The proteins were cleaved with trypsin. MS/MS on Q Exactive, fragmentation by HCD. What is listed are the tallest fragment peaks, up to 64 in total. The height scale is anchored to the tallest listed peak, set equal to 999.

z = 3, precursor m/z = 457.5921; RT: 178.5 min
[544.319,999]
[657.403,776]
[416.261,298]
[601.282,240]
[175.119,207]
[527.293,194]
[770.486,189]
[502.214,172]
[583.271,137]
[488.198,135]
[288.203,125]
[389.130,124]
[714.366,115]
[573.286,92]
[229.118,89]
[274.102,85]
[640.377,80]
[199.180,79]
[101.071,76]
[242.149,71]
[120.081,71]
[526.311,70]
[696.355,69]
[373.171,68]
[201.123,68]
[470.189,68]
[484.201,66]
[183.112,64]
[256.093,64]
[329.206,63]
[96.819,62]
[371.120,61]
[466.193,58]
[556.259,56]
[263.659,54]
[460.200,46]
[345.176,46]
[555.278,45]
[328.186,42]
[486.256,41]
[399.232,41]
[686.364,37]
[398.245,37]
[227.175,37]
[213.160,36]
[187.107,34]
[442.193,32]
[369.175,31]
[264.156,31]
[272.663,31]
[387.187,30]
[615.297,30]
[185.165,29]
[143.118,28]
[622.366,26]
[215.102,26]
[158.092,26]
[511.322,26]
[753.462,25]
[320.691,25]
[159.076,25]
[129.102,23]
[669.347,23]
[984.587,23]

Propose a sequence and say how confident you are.
LDGTDVLLQQLR [confident]

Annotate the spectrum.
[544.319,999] [y4]
[657.403,776] [y5]
[416.261,298] [y3]
[601.282,240] [b6]
[175.119,207] [y1]
[527.293,194] [y4-NH3]
[770.486,189] [y6]
[502.214,172] [b5]
[583.271,137] [b6-H2O]
[488.198,135] [?]
[288.203,125] [y2]
[389.130,124] [internal-DGTD]
[714.366,115] [b7]
[573.286,92] [a6]
[229.118,89] [b2]
[274.102,85] [internal-DGT]
[640.377,80] [y5-NH3]
[199.180,79] [internal-LL-CO]
[101.071,76] [immonium Q]
[242.149,71] [internal-LQ]
[120.081,71] [?]
[526.311,70] [y4-H2O]
[696.355,69] [b7-H2O]
[373.171,68] [internal-GTDV]
[201.123,68] [a2]
[470.189,68] [?]
[484.201,66] [b5-H2O]
[183.112,64] [?]
[256.093,64] [internal-DGT-H2O]
[329.206,63] [y5++]
[96.819,62] [?]
[371.120,61] [?]
[466.193,58] [?]
[556.259,56] [?]
[263.659,54] [?]
[460.200,46] [?]
[345.176,46] [?]
[555.278,45] [?]
[328.186,42] [internal-DVL]
[486.256,41] [?]
[399.232,41] [y3-NH3]
[686.364,37] [?]
[398.245,37] [?]
[227.175,37] [internal-LL]
[213.160,36] [internal-VL]
[187.107,34] [internal-DV-CO]
[442.193,32] [?]
[369.175,31] [b4-H2O]
[264.156,31] [?]
[272.663,31] [y4++]
[387.187,30] [b4]
[615.297,30] [?]
[185.165,29] [internal-VL-CO]
[143.118,28] [?]
[622.366,26] [?]
[215.102,26] [internal-DV]
[158.092,26] [y1-NH3]
[511.322,26] [?]
[753.462,25] [y6-NH3]
[320.691,25] [y5-NH3++]
[159.076,25] [internal-GT]
[129.102,23] [?]
[669.347,23] [?]
[984.587,23] [y8]

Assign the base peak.
Ion: y4. m/z: 544.319. Corresponds to the last 4 residues (QQLR), charge 1+.

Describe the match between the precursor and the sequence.
We calculate m/z 457.5928, so the error is -1.5 ppm.

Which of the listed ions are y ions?
y1, y2, y3, y4, y5, y6 and y8.